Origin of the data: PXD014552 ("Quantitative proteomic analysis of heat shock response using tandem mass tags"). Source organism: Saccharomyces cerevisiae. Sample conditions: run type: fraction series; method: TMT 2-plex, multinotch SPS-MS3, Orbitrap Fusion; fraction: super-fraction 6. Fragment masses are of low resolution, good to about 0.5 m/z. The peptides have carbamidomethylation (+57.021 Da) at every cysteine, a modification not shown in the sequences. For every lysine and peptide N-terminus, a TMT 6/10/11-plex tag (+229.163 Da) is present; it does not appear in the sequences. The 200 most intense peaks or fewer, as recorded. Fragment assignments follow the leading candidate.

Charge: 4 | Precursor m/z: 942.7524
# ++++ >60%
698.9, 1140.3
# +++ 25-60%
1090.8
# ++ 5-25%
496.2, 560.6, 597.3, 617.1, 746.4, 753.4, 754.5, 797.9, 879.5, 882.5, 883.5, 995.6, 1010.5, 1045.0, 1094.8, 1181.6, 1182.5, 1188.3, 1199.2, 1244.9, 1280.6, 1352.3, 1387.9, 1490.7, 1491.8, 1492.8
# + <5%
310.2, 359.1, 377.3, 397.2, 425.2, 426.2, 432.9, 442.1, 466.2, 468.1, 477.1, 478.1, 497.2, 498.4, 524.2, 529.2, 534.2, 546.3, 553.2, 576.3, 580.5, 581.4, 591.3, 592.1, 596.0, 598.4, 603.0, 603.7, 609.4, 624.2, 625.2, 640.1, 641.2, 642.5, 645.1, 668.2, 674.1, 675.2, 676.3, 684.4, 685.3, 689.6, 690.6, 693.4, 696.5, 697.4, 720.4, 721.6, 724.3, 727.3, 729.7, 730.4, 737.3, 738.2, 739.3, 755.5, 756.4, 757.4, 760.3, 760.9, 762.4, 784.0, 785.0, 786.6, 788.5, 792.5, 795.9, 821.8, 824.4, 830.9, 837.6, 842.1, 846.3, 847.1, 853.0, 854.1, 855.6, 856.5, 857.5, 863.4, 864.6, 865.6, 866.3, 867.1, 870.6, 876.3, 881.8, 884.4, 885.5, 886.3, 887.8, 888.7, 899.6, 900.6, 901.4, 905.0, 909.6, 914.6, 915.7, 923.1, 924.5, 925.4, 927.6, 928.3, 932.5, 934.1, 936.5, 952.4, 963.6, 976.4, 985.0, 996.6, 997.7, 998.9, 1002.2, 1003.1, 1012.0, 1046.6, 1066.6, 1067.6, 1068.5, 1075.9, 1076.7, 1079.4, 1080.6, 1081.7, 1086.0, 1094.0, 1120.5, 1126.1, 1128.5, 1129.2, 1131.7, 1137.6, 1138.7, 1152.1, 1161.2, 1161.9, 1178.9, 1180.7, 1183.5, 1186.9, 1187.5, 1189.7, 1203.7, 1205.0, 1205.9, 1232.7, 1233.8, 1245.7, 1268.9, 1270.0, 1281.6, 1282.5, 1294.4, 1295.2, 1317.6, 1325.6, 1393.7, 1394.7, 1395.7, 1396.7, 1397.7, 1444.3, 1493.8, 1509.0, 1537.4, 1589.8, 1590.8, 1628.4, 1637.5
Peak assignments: y(4) (496.2), y(5) (597.3), y(6) (696.5), y(7) (753.4), y(8) (882.5), y(9) (995.6), y(10) (1066.6), y(11) (1181.6), y(12) (1280.6), y(14) (1490.7), y(14)^2 (746.4), b(6)^2 (560.6), b(7)^2 (617.1), b(8) (1395.7), b(8)^2 (698.9), b(16)^2 (1188.3), b(17)^2 (1244.9), b(18)^2 (1294.4), y(4) 13C (497.2), y(5) 13C (598.4), y(7) 13C (754.5), y(8) 13C (883.5), y(9) 13C (996.6), y(10) 13C (1067.6), y(12) 13C (1281.6), b(8) 13C (1396.7)
Matches:
1. TGSTWKIYPTYDFCVPIVDAIEGVTHALR, probability 99%
Modifications: only the fixed ones; Calculated monoisotopic mass: 3766.9798 Da; Precursor error: +0.2 ppm; Explained intensity: 38%; Backbone bonds with an ion: 14 of 28; From protein: Glutamate--tRNA ligase, cytoplasmic (GUS1, P46655); Protein's organism: Saccharomyces cerevisiae; Precursor neutral mass: 3766.980 Da; Residues whose order the peaks leave open: T1-K6, P9-V15, H26-R29